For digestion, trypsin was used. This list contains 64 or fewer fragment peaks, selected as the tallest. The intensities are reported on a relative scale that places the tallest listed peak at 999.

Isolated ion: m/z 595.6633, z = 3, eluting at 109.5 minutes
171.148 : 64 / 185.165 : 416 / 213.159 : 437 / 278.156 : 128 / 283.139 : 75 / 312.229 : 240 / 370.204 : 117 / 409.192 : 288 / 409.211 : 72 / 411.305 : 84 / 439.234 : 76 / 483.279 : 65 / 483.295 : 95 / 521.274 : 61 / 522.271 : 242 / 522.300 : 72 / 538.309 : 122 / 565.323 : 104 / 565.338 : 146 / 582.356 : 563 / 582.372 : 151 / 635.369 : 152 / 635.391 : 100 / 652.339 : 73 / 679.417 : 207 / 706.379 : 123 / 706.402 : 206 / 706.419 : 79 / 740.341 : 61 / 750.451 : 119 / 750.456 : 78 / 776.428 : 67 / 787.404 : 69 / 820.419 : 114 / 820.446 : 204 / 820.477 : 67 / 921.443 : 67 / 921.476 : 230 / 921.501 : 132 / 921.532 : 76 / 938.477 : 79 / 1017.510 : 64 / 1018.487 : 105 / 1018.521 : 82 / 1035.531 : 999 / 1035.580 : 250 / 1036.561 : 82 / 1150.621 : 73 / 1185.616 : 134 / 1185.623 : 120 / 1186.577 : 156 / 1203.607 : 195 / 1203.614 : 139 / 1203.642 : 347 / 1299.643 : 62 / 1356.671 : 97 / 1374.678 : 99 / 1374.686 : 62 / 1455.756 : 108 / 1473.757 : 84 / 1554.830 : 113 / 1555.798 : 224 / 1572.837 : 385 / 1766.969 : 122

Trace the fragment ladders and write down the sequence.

Neutral mass 1783.968 Da (precursor m/z 595.6633, 3+).

y series, read from the C-terminus, starting from water plus a proton (19.018):
y2 278.156: +259.138 = a gap consistent with K + M
y3 409.192: +131.036 = M
y4 522.271: +113.079 = L/I
y5 635.369: +113.098 = L/I
y6 706.402: +71.033 = A
y7 820.446: +114.044 = N
y8 921.501: +101.055 = T
y9 1035.531: +114.030 = N
y11 1203.614: +168.083 = a gap consistent with A + P
y13 1374.686: +171.072 = a gap consistent with G + N
y14 1473.757: +99.071 = V
y15 1572.837: +99.080 = V
Between the last y ion and the whole peptide (MH+): 212.14 = a gap consistent with L/I + V

b series from the N-terminal end, starting value H+ (1.007):
b2 213.159: +212.152 = a gap consistent with L/I + V
b3 312.229: +99.070 = V
b? 582.356: +270.127 = a gap consistent with N + R
b? 679.417: +97.061 = P
b? 750.451: +71.034 = A
b? 1150.621: +400.170 = a gap of unknown composition

These steps get as far as (212.152 Da)VV(171.072 Da)PANTNALLM(259.138 Da), leaving the gaps open. Mass does not tell L from I, so L stands for either.

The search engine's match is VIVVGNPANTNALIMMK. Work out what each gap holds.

212.152 = VI (calculated 212.152)
171.072 = GN (calculated 171.064)
259.138 = MK (calculated 259.135)
The peptide's calculated mass is 1783.969 Da.

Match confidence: secure, 99%
Peak identities: 185.165 (a2); 213.159 (b2); 278.156 (y2); 283.139 (internal NPA); 312.229 (b3); 409.192 (y3); 522.271 (y4); 565.338 (b6-NH3); 582.356 (b6); 635.369 (y5); 679.417 (b7); 706.402 (y6); 750.451 (b8); 820.446 (y7); 921.501 (y8); 1017.510 (y9-H2O); 1018.521 (y9-NH3); 1035.531 (y9); 1150.621 (b12); 1185.616 (y11-H2O); 1186.577 (y11-NH3); 1203.614 (y11); 1299.643 (y12-H2O); 1356.671 (y13-H2O); 1374.686 (y13); 1455.756 (y14-H2O); 1473.757 (y14); 1554.830 (y15-H2O); 1555.798 (y15-NH3); 1572.837 (y15)